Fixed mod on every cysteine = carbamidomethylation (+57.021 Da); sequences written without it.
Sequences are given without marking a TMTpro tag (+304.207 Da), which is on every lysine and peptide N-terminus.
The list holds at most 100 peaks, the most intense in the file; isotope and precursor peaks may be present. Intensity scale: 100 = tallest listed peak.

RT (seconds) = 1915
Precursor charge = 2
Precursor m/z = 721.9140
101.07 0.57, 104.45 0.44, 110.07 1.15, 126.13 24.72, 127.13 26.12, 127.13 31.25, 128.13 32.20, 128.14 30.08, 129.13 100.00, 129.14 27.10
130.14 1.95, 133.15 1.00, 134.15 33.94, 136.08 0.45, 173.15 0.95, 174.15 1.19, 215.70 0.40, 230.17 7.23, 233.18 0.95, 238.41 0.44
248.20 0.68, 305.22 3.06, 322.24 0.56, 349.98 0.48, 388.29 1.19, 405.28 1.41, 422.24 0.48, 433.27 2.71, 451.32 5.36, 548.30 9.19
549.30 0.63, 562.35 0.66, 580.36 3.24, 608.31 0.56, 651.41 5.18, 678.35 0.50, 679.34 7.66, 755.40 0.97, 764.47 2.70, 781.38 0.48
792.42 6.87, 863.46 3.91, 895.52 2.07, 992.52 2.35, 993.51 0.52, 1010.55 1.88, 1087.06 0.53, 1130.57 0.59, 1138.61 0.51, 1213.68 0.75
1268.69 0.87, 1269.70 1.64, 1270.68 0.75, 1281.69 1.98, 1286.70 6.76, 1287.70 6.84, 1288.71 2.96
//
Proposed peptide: QDMLAEK (confident)
Elemental formula: C50[13C]14H109N11[15N]4O19S | Monoisotopic mass: 1441.8096 Da | Precursor mass error: +2.7 ppm | Bonds covered: 6 of 6 | Organism: Mus musculus | Measured neutral mass: 1441.813 Da | Order not shown by the fragments: none
Assigned peaks: 129.13 reporter, 134.15 reporter, 128.13 reporter, 127.13 reporter, 128.14 reporter, 129.14 reporter, 127.13 reporter, 126.13 reporter, 548.30 b2, 679.34 b3, 792.42 b4, 451.32 y1, 651.41 y3, 863.46 b5, 580.36 y2, 305.22 intact tag, 433.27 b1, 764.47 y4, 992.52 b6, 895.52 y5, 130.14 reporter, 1010.55 y6, 405.28 a1, 133.15 reporter, 562.35 y2-H2O, 549.30 b2 M+1, 101.07 imm(Q), 993.51 y6-NH3

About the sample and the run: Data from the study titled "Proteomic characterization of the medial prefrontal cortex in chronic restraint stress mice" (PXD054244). The sample was prepared from Mus musculus. Experimental condition: material: medial prefrontal cortex. Digest: trypsin. Spectra were acquired on Orbitrap Fusion Lumos.